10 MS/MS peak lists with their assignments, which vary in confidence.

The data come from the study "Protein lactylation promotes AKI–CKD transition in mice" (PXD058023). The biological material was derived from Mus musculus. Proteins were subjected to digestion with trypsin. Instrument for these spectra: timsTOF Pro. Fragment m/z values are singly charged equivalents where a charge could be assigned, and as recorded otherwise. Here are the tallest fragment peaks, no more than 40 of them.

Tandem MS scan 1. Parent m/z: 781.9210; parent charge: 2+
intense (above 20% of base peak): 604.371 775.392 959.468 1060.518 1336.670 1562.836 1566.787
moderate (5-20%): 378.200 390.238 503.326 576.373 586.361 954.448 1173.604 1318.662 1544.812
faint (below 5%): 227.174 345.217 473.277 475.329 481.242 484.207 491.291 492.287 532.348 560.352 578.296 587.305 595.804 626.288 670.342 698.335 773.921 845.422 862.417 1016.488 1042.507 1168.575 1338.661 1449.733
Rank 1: ILYLTPEQEK(hib)DK 0.85
Bonds covered: 5 of 11
Annotation:
227.174: b2
378.200: internal YLT
390.238: b3
475.329: a4
484.207: internal PEQE
503.326: b4
576.373: a5
578.296: y9-H2O++
586.361: b5-H2O
587.305: y9++
604.371: b5
698.335: internal PEQEK(hib)
862.417: y6
959.468: y7
1042.507: y8-H2O
1060.518: y8
1173.604: y9
1318.662: y10-H2O
1336.670: y10
1562.836: p

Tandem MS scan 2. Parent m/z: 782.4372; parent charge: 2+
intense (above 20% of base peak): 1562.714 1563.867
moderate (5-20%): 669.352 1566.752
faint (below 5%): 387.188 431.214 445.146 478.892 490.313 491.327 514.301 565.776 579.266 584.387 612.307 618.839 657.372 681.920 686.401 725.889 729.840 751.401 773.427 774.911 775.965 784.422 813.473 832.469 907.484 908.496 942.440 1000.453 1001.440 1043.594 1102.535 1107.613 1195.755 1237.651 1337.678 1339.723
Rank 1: IITEK(lac)GVFDVDKK 0.40
Annotation:
618.839: y10++
657.372: b5
669.352: y11++
725.889: y12++
751.401: y6
773.427: p-H2O++
813.473: b7
832.469: y7-H2O
907.484: y8
1107.613: y9
1337.678: y11
1563.867: p

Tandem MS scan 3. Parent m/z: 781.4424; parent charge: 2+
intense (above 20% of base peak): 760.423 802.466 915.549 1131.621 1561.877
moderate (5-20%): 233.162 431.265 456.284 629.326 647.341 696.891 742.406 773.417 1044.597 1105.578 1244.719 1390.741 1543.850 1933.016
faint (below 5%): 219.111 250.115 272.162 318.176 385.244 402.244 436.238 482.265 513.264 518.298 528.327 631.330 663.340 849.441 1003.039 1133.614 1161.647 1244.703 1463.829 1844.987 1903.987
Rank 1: VAFISELPK(hib)TVSGK 0.35
Annotation:
219.111: internal AF
318.176: b3
431.265: b4
518.298: b5
629.326: b6-H2O
647.341: b6
742.406: b7-H2O
760.423: b7
802.466: y7
915.549: y8
1044.597: y9
1131.621: y10
1244.703: y11
1561.877: p

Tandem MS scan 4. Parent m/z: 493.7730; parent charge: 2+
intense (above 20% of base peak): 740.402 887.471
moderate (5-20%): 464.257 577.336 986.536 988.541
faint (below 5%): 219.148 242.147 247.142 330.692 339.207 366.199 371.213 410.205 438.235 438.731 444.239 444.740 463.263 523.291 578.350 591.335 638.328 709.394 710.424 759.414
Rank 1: VFYLK(cm)MK 0.75
Annotation:
219.148: a2
247.142: b2
410.205: b3
444.239: y6++
444.740: y6++ iso1
464.257: y3
523.291: b4
577.336: y4
709.394: b5
740.402: y5
887.471: y6
986.536: p

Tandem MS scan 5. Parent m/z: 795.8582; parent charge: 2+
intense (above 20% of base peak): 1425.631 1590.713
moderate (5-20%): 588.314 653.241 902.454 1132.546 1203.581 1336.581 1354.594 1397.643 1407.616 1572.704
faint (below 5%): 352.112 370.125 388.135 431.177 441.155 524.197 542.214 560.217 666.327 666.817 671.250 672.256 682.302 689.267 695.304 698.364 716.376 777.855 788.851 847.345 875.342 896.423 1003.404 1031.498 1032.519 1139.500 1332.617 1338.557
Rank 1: EEEATEWQHK(hib)AF 0.90
Bonds covered: 9 of 11
Annotation:
370.125: b3-H2O
388.135: b3
431.177: internal EEAT
542.214: b5-H2O
560.217: b5
588.314: y4
666.817: y10++
671.250: b6-H2O
689.267: b6
716.376: y5
847.345: a7
875.342: b7
902.454: y6
1003.404: b8
1031.498: y7
1132.546: y8
1203.581: y9
1332.617: y10
1336.581: b10-H2O
1354.594: b10
1397.643: a11
1407.616: b11-H2O
1425.631: b11
1590.713: p

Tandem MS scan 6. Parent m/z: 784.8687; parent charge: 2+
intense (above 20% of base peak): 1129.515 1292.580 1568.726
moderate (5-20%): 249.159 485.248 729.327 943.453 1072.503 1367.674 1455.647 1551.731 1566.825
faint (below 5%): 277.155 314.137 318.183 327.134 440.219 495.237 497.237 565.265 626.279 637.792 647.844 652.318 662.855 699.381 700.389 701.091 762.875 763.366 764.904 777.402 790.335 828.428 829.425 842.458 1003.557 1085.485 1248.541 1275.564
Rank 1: LYYGEDEK(hib)YFR 0.90
Bonds covered: 8 of 10
Annotation:
249.159: a2
277.155: b2
327.134: internal YY
440.219: b3
485.248: y3
497.237: b4
565.265: y8++
626.279: b5
637.792: y9-H2O++
699.381: y4
828.428: y5
943.453: y6
1072.503: y7
1129.515: y8
1275.564: y9-NH3
1292.580: y9
1455.647: y10
1568.726: p

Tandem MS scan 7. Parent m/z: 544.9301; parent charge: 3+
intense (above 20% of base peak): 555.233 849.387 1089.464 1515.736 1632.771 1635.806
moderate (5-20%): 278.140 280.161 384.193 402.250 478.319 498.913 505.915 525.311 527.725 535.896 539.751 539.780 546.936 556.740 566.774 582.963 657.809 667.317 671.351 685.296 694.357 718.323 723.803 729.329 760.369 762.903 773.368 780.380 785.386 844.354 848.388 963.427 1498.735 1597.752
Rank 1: ASFHELYNM(ox)YK(hib)K 0.35
Annotation:
555.233: b9++
667.317: b6-H2O
671.351: y4
729.329: y10-NH3++
785.386: y5
848.388: b7
1632.771: p

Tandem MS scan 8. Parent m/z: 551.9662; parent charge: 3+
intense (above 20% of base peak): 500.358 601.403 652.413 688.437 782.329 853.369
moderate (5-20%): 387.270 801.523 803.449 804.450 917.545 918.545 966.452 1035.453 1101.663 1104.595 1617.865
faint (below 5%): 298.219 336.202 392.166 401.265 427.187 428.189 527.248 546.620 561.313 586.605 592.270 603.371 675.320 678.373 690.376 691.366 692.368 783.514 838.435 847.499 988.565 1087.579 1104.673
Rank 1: HEK(hib)EDGAISTIVLR 0.40
Annotation:
387.270: y3
401.265: y7++
427.187: b7++
500.358: y4
527.248: b9++
592.270: b4-H2O
601.403: y5
688.437: y6
782.329: b6
783.514: y7-H2O
801.523: y7
853.369: b7
966.452: b8

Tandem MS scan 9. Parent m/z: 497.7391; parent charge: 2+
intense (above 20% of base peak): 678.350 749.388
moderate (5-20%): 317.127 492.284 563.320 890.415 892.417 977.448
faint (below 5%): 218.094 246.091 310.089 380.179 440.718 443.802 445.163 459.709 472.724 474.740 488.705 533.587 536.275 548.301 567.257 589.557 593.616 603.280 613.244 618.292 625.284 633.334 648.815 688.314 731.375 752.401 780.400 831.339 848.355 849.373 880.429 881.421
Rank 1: NMADAMK(hib)K 0.85
Bonds covered: 6 of 7
Annotation:
218.094: a2
246.091: b2
317.127: b3
440.718: y7++
492.284: y3
563.320: y4
678.350: y5
731.375: y6-H2O
749.388: y6
831.339: b7-NH3
848.355: b7
880.429: y7

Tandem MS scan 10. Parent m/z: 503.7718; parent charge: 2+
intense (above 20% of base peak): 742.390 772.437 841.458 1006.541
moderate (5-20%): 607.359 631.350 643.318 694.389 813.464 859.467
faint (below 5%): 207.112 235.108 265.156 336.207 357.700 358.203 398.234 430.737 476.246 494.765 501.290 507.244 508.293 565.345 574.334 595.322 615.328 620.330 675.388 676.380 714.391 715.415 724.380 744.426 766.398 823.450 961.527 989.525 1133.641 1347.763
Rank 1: FSGK(hib)HVVF 0.90
Bonds covered: 7 of 7
Annotation:
207.112: a2
235.108: b2
265.156: y2
494.765: p-H2O++
501.290: y4
508.293: internal GK(hib)HV
615.328: a5
643.318: b5
714.391: a6
715.415: y5
724.380: b6-H2O
742.390: b6
772.437: y6
813.464: a7
823.450: b7-H2O
841.458: b7
859.467: y7
1006.541: p